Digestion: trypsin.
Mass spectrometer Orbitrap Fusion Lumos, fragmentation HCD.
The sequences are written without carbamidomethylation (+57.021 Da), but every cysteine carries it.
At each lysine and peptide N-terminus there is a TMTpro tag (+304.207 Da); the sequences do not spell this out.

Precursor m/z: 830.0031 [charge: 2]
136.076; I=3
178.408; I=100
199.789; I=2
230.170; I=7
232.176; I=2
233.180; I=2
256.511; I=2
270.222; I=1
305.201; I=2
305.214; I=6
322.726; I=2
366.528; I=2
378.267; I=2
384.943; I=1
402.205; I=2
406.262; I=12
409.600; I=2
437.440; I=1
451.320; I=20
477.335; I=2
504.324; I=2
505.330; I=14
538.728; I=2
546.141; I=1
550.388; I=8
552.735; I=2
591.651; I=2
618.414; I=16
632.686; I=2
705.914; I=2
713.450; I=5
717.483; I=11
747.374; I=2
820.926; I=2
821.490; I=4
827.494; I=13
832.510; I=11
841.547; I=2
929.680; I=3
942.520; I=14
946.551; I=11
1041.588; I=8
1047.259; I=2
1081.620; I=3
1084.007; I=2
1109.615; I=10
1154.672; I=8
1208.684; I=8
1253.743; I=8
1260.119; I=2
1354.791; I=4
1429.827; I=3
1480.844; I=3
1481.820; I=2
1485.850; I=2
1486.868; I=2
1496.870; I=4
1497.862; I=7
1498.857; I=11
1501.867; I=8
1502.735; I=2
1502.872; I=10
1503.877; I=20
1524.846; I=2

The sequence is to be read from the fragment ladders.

Neutral precursor mass: 1657.992 Da, from m/z 830.0031 at charge 2+.

y ladder as read from the C-terminus, with water plus a proton (19.018) as the base:
y1 451.320: +432.302 = K(+304.21)
y2 550.388: +99.068 = V
y3 713.450: +163.062 = Y
y4 827.494: +114.044 = N
y5 942.520: +115.026 = D
y6 1041.588: +99.068 = V
y7 1154.672: +113.084 = L/I
y8 1253.743: +99.071 = V
How far from the last y ion to MH+? 405.26 = T with the terminal +304.21

b ladder as read from the N-terminus, with a proton (1.007) as the base:
b1 406.262: +405.255 = T with the terminal +304.21
b2 505.330: +99.068 = V
b3 618.414: +113.084 = L/I
b4 717.483: +99.069 = V
b5 832.510: +115.027 = D
b6 946.551: +114.041 = N
b7 1109.615: +163.064 = Y
b8 1208.684: +99.069 = V
Difference between MH+ less water and the last b ion: 432.30 = K(+304.21)

The spectrum matches TVLVDNYVK, whose calculated mass is 1657.990 Da. Note that the steps do not separate L from I.

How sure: 0.99
Explained peaks: immonium Y = 136.076; tag ion = 305.214; a1 = 378.267; b1 = 406.262; y1 = 451.320; a2 = 477.335; b2 = 505.330; y2 = 550.388; b3 = 618.414; y3 = 713.450; b4 = 717.483; parent-NH3²⁺ = 821.490; y4 = 827.494; b5 = 832.510; y5 = 942.520; b6 = 946.551; y6 = 1041.588; a7 = 1081.620; b7 = 1109.615; y7 = 1154.672; b8 = 1208.684; y8 = 1253.743